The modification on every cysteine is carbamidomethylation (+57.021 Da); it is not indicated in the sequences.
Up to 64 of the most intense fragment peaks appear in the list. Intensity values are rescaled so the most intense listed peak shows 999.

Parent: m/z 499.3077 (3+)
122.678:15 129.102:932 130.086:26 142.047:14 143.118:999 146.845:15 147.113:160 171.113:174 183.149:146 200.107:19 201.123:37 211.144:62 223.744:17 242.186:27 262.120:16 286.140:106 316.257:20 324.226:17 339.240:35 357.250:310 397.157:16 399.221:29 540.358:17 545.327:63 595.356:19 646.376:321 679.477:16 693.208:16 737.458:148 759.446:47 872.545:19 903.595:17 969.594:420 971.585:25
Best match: GLDLKPLITSTPIK
Assignment confidence: high
Monoisotopic mass: 1494.9021 Da | Intensity explained: 92% | Backbone bonds with an ion: 10 of 13 | From protein: Flap endonuclease 1 (fen, A0A060HFX3) | Position in protein: 2-15 | Precursor neutral mass: 1494.901 Da
Peak assignments:
122.678 15 ?
129.102 932 y(1)-H2O+
130.086 26 y(1)-NH3+
142.047 14 ?
143.118 999 a(2)+
146.845 15 ?
147.113 160 y(1)+
171.113 174 b(2)+
183.149 146 PL-CO internal
200.107 19 ?
201.123 37 ?
211.144 62 PL internal
223.744 17 ?
242.186 27 y(2)-H2O+
262.120 16 ?
286.140 106 b(3)+
316.257 20 ?
324.226 17 PLI internal
339.240 35 y(3)-H2O+
357.250 310 y(3)+
397.157 16 ?
399.221 29 b(4)+
540.358 17 ?
545.327 63 y(5)+
595.356 19 ?
646.376 321 y(6)+
679.477 16 ?
693.208 16 ?
737.458 148 b(7)+
759.446 47 ?
872.545 19 y(8)+
903.595 17 ?
969.594 420 y(9)+
971.585 25 ?

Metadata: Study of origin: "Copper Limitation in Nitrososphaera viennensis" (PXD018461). The sample analysed here came from Nitrososphaera viennensis EN76. Sample conditions: strain: EN76; material: cells; treatment: copper limitation (TETA chelator); time: 13 days; extract: TRIzol protein extract. The proteins were cleaved with trypsin. Acquired on Q Exactive Plus. Peaks come from MaxQuant's processed lists, in which most multiply charged fragments are given as 1+.